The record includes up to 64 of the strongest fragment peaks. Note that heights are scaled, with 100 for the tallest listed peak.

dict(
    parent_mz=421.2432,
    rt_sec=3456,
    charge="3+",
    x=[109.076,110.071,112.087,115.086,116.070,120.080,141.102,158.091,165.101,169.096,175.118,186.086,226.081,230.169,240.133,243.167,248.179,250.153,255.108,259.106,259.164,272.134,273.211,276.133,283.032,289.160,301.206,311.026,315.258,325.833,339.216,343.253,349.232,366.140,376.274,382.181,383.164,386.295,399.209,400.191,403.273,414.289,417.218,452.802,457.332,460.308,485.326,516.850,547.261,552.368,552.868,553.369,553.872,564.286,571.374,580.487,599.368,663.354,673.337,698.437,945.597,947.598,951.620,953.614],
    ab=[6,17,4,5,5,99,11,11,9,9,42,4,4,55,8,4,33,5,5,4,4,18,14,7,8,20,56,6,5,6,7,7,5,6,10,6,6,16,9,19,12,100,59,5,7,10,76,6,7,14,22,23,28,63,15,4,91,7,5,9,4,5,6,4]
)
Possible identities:
* [TMT6plex]-AIANVFQNR | 0.99
Error: -5.1 ppm
Intensity explained: 70%
Cleavages seen: 8 of 8
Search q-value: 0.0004
Protein: FRY like transcription coactivator (Fryl, F8VQ05)
Organism: Mus musculus
Explained peaks:
112.09	imm. R-NH3
120.08	imm. F
158.09	y1-NH3
175.12	y1
186.09	int AN
230.17	cleaved tag
272.13	y2-NH3
273.21	a1
276.13	int FQ
289.16	y2
301.21	b1
386.30	a2
399.21	y3-H2O
400.19	y3-NH3
414.29	b2
417.22	y3
457.33	a3
485.33	b3
547.26	y4-NH3
564.29	y4
571.37	a4
599.37	b4
663.35	y5
698.44	b5

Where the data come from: The sample comes from Mus musculus. Experimental condition: material: CD4+ T cell blasts; extract: streptavidin affinity purification; mixed: p110δ-AviTag vs control pull-down, unstimulated vs TCR-stimulated. The digestion used trypsin. MS instrument: Q Exactive Plus | fragmentation: HCD.